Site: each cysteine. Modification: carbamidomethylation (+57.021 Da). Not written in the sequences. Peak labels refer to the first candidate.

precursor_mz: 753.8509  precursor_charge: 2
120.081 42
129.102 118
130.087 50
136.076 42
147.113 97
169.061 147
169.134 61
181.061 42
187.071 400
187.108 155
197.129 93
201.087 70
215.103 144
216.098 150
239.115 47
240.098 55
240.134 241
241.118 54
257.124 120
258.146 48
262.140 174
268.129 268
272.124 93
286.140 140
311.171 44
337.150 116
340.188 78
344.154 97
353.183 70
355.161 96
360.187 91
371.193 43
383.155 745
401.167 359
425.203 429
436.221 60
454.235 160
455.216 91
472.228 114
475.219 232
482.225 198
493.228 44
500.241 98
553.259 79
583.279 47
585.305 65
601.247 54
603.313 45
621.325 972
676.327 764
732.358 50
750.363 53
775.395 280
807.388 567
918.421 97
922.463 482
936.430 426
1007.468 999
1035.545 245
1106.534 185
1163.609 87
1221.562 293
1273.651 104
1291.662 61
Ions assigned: 129.102 is y1-H2O, 130.087 is y1-NH3, 136.076 is Y immonium, 147.113 is y1, 169.061 is b2-H2O, 169.134 is int(PV-CO), 187.071 is b2, 187.108 is int(VD-CO), 197.129 is int(PV), 201.087 is int(AE), 215.103 is int(VD), 258.146 is a3, 262.140 is y2, 268.129 is b3-H2O, 272.124 is int(GVD), 286.140 is b3, 371.193 is int(GVDV), 383.155 is b4-H2O, 401.167 is b4, 425.203 is y3, 475.219 is int(PVYD), 482.225 is b5-H2O, 553.259 is b6-H2O, 603.313 is y5-H2O, 621.325 is y5, 732.358 is y6-H2O, 750.363 is y6, 807.388 is y7, 918.421 is y8-H2O, 936.430 is y8, 1007.468 is y9, 1106.534 is y10, 1221.562 is y11
Match: EGVDVAEGEPVYDK (0.99)
Theoretical neutral mass: 1505.6886 Da; Mass error: -0.9 ppm; Matched intensity: 66%; Backbone bonds with an ion: 11 of 13

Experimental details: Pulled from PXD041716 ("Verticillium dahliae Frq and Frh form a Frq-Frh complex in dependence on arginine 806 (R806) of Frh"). The sample comes from Verticillium dahliae JR2. Recorded for this sample: strain: JR2; material: mycelium; medium: simulated xylem medium; time: 2 days; extract: GFP pull-down eluate. Cleaved with trypsin. Data were collected on Q Exactive HF. Processing: isotope clusters collapsed and converted to charge 1; other peaks left as measured.